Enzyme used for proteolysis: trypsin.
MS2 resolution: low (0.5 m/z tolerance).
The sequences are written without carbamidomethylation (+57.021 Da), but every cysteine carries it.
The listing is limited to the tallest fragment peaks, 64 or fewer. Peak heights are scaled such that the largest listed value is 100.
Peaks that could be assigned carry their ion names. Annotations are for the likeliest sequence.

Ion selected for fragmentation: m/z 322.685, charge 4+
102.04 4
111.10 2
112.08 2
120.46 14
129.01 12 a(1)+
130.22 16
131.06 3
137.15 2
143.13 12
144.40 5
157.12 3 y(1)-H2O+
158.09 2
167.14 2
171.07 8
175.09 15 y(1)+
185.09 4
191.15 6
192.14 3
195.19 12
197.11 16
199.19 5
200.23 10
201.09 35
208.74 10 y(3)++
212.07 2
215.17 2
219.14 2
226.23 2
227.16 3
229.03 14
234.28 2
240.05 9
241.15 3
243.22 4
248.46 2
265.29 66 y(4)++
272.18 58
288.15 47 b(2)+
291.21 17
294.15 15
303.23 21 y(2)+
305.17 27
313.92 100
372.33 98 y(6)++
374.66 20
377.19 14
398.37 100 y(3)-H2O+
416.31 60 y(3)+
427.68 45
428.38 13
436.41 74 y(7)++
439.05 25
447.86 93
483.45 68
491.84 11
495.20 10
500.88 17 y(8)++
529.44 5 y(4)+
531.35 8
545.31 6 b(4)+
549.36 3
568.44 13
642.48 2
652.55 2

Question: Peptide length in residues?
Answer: 10 residues.

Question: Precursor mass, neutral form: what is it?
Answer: That works out to 1286.711 Da: (m/z − 1.00728) × 4.

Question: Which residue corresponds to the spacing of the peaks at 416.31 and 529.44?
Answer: The residue matching the gap of 113.13 is leucine or isoleucine (L/I), residue mass 113.08.

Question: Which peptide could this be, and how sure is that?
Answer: RMEQVDLIKR
Confidence: 0.99
Runners-up: none found